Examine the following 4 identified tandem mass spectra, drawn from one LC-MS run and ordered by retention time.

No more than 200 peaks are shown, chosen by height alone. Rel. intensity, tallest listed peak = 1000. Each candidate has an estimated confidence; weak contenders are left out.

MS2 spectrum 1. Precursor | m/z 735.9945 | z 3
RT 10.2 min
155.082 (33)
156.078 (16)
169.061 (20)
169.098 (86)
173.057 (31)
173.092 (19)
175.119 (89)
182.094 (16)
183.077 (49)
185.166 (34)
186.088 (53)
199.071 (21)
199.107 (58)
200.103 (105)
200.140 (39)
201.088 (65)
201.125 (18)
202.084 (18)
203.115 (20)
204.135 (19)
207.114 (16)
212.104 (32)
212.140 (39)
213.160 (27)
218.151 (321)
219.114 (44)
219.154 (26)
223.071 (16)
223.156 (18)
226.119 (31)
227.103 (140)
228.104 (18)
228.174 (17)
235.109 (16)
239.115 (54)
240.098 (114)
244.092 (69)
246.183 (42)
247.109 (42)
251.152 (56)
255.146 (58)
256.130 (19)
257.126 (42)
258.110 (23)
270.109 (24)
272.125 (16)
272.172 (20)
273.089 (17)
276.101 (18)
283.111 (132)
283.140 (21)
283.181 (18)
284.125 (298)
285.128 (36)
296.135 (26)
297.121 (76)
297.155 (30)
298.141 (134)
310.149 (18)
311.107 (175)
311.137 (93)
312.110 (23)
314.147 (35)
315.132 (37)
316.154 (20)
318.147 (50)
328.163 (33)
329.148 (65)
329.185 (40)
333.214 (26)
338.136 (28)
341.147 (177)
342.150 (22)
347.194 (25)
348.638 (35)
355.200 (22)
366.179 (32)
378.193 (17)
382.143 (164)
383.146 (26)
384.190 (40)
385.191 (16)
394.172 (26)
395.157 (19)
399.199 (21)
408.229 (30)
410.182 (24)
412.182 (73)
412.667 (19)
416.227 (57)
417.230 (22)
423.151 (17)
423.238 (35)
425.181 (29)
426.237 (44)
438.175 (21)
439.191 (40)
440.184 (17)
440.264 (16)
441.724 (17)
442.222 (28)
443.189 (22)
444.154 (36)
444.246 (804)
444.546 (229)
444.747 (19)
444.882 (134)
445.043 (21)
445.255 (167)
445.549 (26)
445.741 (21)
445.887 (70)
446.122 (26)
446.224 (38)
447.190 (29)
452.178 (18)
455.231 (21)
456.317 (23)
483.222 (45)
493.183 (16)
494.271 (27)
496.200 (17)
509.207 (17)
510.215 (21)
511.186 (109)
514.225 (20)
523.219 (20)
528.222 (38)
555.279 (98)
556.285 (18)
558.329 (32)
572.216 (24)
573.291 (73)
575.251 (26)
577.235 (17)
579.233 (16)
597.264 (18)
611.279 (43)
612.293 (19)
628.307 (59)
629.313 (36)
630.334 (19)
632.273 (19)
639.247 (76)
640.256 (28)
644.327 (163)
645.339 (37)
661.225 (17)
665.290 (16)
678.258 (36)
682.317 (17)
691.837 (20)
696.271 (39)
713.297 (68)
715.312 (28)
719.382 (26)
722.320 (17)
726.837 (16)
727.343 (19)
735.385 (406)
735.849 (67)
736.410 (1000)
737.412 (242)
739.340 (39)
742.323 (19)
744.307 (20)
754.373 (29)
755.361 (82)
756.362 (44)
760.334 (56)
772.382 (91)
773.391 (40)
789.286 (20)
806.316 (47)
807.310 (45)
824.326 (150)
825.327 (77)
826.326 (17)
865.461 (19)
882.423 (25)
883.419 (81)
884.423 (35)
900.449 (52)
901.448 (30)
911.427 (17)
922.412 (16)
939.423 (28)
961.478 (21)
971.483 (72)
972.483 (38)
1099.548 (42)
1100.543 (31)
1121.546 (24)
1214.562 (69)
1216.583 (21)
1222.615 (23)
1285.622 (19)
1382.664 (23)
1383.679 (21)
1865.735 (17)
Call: M[+15.9949]YAEQGQPADGAAQQAEPEAK (prob. 0.99)
Elemental formula: C91H140N26O36S
What each peak is:
- 169.098: PA internal
- 173.057: DG internal
- 173.092: AE-CO internal
- 183.077: AE-H2O internal
- 186.088: QG internal
- 199.107: EP-CO internal
- 200.103: AQ internal
- 200.140: y2-H2O
- 201.088: AE internal
- 201.125: y2-NH3
- 207.114: YA-CO internal
- 218.151: y2
- 219.154: y2 13C
- 226.119: QP internal
- 227.103: EP internal
- 228.104: EP internal 13C
- 235.109: YA internal
- 240.098: EQ-H2O internal
- 244.092: ADG internal
- 247.109: b2-CH4SO
- 257.126: QQ internal
- 258.110: EQ internal
- 283.111: a2
- 283.140: GQP internal
- 284.125: PAD internal
- 285.128: PAD internal 13C
- 297.121: EQG-H2O internal
- 297.155: QPA internal
- 298.141: AEP internal
- 311.107: b2
- 311.137: AEQ-H2O internal
- 312.110: b2 13C
- 314.147: QGQ internal
- 315.132: EQG internal
- 318.147: b3-CH4SO
- 328.163: AQQ internal
- 329.148: AEQ internal
- 329.185: y3-H2O
- 341.147: PADG internal
- 342.150: PADG internal 13C
- 347.194: y3
- 382.143: b3
- 383.146: b3 13C
- 399.199: AAQQ internal
- 412.182: QPAD internal
- 426.237: y4-H2O
- 441.724: y8-H2O^2
- 443.189: EQGQ internal
- 444.246: y4
- 447.190: b4-CH4SO
- 483.222: PADGAA internal
- 493.183: b4-H2O
- 511.186: b4
- 555.279: y5-H2O
- 556.285: y5-H2O 13C
- 573.291: y5
- 575.251: b5-CH4SO
- 632.273: b6-CH4SO
- 639.247: b5
- 644.327: y6
- 678.258: b6-H2O
- 691.837: y14^2
- 696.271: b6
- 754.373: y7-H2O
- 755.361: y7-NH3
- 756.362: y7-NH3 13C
- 772.382: y7
- 773.391: y7 13C
- 806.316: b7-H2O
- 824.326: b7
- 825.327: b7 13C
- 826.326: b7 13C2
- 882.423: y8-H2O
- 883.419: y8-NH3
- 884.423: y8-NH3 13C
- 900.449: y8
- 901.448: y8 13C
- 971.483: y9
- 972.483: y9 13C
- 1099.548: y11
- 1100.543: y11 13C
- 1214.562: y12
- 1285.622: y13
- 1382.664: y14
- 1383.679: y14 13C

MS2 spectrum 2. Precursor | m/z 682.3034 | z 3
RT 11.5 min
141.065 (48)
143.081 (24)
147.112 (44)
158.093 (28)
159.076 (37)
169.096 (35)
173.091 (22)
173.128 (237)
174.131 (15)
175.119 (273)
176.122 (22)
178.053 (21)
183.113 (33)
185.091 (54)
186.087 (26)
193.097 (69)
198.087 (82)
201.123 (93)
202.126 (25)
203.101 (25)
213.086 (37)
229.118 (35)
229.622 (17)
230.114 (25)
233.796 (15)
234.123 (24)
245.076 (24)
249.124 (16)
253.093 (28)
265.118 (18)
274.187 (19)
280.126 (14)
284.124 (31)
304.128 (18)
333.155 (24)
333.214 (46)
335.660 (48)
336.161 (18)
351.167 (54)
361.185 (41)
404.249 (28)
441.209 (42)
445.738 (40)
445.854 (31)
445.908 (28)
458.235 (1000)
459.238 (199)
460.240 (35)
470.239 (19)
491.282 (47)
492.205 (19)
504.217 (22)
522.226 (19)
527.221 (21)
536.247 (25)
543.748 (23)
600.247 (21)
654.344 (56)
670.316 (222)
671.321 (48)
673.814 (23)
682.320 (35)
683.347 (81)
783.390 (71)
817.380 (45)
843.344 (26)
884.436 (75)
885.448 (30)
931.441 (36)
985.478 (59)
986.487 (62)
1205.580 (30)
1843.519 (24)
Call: TVDHM[+15.9949]KDEAANFPDPADR (prob. 0.99)
Elemental formula: C85H129N25O32S
What each peak is:
- 143.081: AA internal
- 158.093: y1-NH3
- 169.096: PA internal
- 173.128: a2
- 174.131: a2 13C
- 175.119: y1
- 176.122: y1 13C
- 183.113: b2-H2O
- 185.091: PD-CO internal
- 186.087: AN internal
- 201.123: b2
- 202.126: b2 13C
- 213.086: PD internal
- 245.076: DE internal
- 253.093: DH internal
- 284.124: DPA internal
- 333.155: ANF internal
- 335.660: y6^2
- 336.161: y6^2 13C
- 361.185: y3
- 441.209: y4-NH3
- 458.235: y4
- 459.238: y4 13C
- 460.240: y4 13C2
- 522.226: b9^2
- 536.247: b5-CH4SO
- 600.247: b5
- 670.316: y6
- 671.321: y6 13C
- 817.380: y7

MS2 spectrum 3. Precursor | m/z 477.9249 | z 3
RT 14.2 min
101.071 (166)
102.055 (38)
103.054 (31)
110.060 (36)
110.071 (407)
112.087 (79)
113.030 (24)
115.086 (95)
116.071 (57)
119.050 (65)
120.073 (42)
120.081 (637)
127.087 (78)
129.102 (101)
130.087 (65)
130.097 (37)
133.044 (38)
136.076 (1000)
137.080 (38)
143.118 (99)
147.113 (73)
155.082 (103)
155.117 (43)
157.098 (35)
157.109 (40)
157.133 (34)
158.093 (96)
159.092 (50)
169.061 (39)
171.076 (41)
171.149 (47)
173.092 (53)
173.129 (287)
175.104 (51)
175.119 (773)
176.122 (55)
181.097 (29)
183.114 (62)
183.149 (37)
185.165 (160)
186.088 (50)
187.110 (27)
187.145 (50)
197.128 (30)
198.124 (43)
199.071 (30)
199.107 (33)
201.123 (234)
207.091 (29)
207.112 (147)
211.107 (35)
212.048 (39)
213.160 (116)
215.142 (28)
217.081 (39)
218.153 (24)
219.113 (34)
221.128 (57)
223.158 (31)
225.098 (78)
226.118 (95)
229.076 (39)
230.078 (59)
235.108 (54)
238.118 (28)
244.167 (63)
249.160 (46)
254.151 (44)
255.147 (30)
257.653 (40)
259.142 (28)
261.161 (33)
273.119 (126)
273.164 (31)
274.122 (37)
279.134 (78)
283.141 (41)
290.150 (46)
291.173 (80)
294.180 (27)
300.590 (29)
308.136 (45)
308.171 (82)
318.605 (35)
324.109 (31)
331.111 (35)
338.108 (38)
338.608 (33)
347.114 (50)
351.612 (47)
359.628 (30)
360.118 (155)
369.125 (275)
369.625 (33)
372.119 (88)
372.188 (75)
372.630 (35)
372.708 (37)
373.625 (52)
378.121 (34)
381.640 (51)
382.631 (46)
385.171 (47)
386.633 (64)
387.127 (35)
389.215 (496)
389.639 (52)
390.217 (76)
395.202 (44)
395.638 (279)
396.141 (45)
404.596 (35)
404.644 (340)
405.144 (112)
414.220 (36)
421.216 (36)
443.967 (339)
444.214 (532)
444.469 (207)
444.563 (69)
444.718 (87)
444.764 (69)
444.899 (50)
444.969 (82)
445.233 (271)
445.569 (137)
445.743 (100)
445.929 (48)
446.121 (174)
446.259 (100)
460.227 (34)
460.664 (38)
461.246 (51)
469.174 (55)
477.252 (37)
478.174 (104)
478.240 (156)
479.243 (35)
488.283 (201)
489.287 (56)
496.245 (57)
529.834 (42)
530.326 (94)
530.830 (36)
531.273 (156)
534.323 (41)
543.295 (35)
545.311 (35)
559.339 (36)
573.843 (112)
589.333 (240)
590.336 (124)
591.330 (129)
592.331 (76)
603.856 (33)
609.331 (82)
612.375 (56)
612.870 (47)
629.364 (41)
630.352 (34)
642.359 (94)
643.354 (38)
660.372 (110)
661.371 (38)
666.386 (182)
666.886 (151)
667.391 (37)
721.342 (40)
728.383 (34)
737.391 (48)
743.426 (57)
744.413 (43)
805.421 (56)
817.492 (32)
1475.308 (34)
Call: GIHSTLYATVVDR (prob. 0.99)
Elemental formula: C63H102N18O20
What each peak is:
- 110.071: imm. H
- 112.087: imm. R-NH3
- 136.076: imm. Y
- 137.080: imm. Y 13C
- 143.118: a2
- 157.109: y1-H2O
- 158.093: y1-NH3
- 175.119: y1
- 176.122: y1 13C
- 273.119: y2-NH3
- 274.122: y2-NH3 13C
- 290.150: y2
- 308.171: b3
- 372.188: y3-NH3
- 389.215: y3
- 390.217: y3 13C
- 395.202: b4
- 488.283: y4
- 489.287: y4 13C
- 496.245: b5
- 589.333: y5
- 590.336: y5 13C
- 591.330: b6-H2O
- 592.331: b6-H2O 13C
- 609.331: b6
- 642.359: y6-H2O
- 643.354: y6-NH3
- 660.372: y6
- 661.371: y6 13C
- 805.421: y7-H2O

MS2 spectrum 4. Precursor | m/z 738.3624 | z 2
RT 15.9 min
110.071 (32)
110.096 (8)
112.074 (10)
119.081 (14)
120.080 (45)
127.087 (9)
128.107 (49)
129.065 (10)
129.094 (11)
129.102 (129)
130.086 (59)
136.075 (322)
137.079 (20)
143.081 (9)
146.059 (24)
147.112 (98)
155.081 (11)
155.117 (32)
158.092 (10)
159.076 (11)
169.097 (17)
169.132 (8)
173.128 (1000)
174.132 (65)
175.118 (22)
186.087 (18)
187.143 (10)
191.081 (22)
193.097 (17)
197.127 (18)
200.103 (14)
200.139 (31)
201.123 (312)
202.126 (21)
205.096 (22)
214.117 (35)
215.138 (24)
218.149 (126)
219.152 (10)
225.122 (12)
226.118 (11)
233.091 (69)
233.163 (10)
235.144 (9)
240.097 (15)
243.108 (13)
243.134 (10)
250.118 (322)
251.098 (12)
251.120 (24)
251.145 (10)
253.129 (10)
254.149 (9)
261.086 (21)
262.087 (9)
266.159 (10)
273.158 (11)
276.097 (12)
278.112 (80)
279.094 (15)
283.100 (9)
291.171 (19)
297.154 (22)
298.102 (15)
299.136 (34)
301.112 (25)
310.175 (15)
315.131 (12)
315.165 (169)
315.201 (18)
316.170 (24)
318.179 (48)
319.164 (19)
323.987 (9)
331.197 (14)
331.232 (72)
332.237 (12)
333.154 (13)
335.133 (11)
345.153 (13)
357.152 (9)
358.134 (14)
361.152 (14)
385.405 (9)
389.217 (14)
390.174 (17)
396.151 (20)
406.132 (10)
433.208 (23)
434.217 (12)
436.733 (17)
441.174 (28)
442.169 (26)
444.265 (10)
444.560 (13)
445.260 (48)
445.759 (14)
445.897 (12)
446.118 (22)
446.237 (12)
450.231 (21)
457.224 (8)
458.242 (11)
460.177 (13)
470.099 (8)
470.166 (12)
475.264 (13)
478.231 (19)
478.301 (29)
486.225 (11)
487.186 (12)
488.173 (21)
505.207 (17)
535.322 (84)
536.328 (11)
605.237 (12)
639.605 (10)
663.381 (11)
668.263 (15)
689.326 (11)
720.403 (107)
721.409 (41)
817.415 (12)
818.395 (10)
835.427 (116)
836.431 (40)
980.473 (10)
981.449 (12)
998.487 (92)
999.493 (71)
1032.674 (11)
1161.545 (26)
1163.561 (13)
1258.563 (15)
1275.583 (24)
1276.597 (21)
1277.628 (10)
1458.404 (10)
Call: TVNYYDGQGFIAK (prob. 0.99)
Elemental formula: C68H98N16O21
What each peak is:
- 120.080: imm. F
- 129.102: y1-H2O
- 130.086: y1-NH3
- 136.075: imm. Y
- 137.079: imm. Y 13C
- 147.112: y1
- 158.092: GQ-CO internal
- 173.128: a2
- 174.132: a2 13C
- 186.087: GQ internal
- 200.139: y2-H2O
- 201.123: b2
- 202.126: b2 13C
- 205.096: GF internal
- 214.117: VN internal
- 218.149: y2
- 219.152: y2 13C
- 243.108: GQG internal
- 250.118: NY-CO internal
- 251.120: NY-CO internal 13C
- 278.112: NY internal
- 297.154: b3-H2O
- 301.112: DGQ internal
- 315.165: b3
- 316.170: b3 13C
- 318.179: GFI internal
- 331.232: y3
- 332.237: y3 13C
- 333.154: QGF internal
- 358.134: DGQG internal
- 389.217: GFIA internal
- 390.174: GQGF internal
- 441.174: NYY internal
- 446.237: QGFI internal
- 450.231: a4
- 478.231: b4
- 478.301: y4
- 535.322: y5
- 536.328: y5 13C
- 663.381: y6
- 720.403: y7
- 721.409: y7 13C
- 817.415: y8-H2O
- 818.395: y8-NH3
- 835.427: y8
- 836.431: y8 13C
- 980.473: y9-H2O
- 998.487: y9
- 999.493: y9 13C
- 1161.545: y10
- 1258.563: b11
- 1275.583: y11
- 1276.597: y11 13C

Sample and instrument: Cleavage enzyme: trypsin. How were the spectra acquired? On Q Exactive, using HCD.